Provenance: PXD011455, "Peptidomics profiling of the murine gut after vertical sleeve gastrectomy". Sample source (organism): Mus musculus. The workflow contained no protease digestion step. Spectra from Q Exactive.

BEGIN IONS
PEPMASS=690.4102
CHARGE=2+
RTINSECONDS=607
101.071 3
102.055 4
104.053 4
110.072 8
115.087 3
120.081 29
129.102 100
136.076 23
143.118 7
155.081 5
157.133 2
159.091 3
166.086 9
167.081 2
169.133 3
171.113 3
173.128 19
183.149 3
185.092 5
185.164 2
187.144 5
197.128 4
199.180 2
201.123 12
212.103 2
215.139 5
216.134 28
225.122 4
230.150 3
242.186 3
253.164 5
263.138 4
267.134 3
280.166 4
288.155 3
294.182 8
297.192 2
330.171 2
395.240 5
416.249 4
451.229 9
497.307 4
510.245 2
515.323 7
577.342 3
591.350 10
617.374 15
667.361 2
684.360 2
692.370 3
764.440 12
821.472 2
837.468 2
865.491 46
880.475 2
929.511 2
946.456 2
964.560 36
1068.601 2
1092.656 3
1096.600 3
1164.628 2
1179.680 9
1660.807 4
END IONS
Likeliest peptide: SLSKVTFPVRVF (0.99)
Chemical formula: C66H106N16O16
Mass error: +6.2 ppm
Share of listed intensity explained: 39%
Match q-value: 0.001
Order not shown by the fragments: S1-L2, P8-V11
Fragment assignments:
* 166.09 = y1
* 617.37 = y5
* 764.44 = y6
* 865.49 = y7
* 964.56 = y8
* 1092.66 = y9
* 1179.68 = y10
* 201.12 = b2
* 288.16 = b3
* 416.25 = b4
* 515.32 = b5
* 497.31 = b5-18
* 173.13 = a2
* 120.08 = imm(F)